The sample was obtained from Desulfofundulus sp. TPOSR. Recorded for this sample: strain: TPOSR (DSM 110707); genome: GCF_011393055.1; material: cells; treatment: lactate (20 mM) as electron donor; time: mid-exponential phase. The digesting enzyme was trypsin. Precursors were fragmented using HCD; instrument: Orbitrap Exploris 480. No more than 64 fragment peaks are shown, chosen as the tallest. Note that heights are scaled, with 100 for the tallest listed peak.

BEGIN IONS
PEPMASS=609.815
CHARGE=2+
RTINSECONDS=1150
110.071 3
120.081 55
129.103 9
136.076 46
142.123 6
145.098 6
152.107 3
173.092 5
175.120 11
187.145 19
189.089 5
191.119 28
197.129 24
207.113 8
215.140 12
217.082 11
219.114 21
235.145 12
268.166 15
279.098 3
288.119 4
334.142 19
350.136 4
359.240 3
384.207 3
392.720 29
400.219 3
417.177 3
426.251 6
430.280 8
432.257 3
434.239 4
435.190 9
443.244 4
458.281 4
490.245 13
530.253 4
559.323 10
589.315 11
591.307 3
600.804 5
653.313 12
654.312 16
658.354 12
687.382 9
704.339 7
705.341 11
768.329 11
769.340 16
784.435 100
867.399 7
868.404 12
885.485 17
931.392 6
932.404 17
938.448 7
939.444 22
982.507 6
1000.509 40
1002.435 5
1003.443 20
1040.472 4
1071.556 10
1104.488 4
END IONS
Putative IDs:
#1 FADTPQEAALR | 99%
PTMs: none; Intensity explained: 50%; Bonds covered: 9 of 10; Protein match: Citryl-CoA synthetase large subunit (SAMN02745219_00433, A0A1M6BKV7); Protein positions: 62-72; Stretches of unproven order: A9-L10
Ions assigned: immonium F (120.081); y(1) (175.120); int(DT-CO) (189.089); a(2) (191.119); int(DT) (217.082); b(2) (219.114); int(ADT) (288.119); b(3) (334.142); y(3) (359.240); y(7)-NH3^2+ (384.207); y(7)^2+ (392.720); b(4)-H2O (417.177); y(4) (430.280); y(8)-H2O^2+ (434.239); b(4) (435.190); y(8)^2+ (443.244); y(5) (559.323); precursor-H2O^2+ (600.804); y(6) (687.382); y(7) (784.435); y(8) (885.485); y(9)-H2O (982.507); y(9) (1000.509); y(10) (1071.556)